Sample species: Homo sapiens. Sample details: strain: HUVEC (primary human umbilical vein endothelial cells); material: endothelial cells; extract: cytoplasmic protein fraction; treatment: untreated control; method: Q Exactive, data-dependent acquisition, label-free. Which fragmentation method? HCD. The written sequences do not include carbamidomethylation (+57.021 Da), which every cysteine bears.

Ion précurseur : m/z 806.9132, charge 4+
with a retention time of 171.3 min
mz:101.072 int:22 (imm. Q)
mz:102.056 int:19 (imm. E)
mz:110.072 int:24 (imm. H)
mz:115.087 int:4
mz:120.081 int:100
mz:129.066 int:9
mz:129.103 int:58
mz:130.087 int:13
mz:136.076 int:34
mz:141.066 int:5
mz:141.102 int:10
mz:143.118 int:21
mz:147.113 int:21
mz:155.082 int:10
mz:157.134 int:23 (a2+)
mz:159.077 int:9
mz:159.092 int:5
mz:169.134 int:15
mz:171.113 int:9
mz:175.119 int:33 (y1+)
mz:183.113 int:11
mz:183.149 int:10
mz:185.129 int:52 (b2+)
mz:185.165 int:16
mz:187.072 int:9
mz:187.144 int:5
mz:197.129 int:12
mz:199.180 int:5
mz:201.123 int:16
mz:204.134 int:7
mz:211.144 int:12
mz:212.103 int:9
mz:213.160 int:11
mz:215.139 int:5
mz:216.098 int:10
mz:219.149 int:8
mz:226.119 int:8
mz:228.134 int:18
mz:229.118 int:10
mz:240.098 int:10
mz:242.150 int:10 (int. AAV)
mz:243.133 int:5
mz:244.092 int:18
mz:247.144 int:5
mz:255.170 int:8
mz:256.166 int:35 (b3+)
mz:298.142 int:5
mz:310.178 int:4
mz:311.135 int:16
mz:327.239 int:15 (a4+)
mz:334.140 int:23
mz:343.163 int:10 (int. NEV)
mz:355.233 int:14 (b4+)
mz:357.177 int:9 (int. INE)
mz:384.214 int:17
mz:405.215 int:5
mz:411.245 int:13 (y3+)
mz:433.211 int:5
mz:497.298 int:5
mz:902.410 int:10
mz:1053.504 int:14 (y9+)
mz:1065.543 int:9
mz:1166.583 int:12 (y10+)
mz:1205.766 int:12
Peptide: LAAVINEVEVQQEQQEHLLGDLQNDVHR, probability 90%
Formula: C137H222N42O48 | Calculated monoisotopic mass: 3223.6222 Da | Matched intensity: 32% | Cleavages seen: 7 of 27 | Protein match: Multimerin-2 (MMRN2, Q9H8L6) | Residues: 163-190 | Order taken from the database: L1-A2, I5-L18, G20-D25, V26-H27